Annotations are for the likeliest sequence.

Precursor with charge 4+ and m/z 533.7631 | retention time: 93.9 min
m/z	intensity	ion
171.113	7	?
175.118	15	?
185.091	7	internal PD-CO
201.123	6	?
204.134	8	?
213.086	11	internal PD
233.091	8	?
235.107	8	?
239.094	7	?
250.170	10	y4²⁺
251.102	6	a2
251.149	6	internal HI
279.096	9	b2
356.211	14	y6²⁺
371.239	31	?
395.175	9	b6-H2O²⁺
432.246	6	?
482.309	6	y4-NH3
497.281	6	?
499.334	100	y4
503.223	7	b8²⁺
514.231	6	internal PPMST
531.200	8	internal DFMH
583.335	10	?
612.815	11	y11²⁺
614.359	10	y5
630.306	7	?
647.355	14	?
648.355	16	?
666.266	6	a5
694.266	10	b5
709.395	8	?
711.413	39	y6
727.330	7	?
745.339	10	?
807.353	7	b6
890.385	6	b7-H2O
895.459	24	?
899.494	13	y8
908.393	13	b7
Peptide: YDFMHITPPMSTPDPVRK, 99%
Modified residues: none; Mass error: +0.1 ppm; Explained intensity: 61%; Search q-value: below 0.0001; Order taken from the database: Y1-D2, F3-H5, P9-M10, S11-T12, P15-K18

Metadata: The sample was obtained from Mytilus edulis. Sample conditions: material: digestive gland mitochondria; extract: phosphoprotein enrichment; treatment: hypoxia-reoxygenation (10 min anoxia, 15 min reoxygenation). Proteins were digested with trypsin. Instrument used: Q Exactive.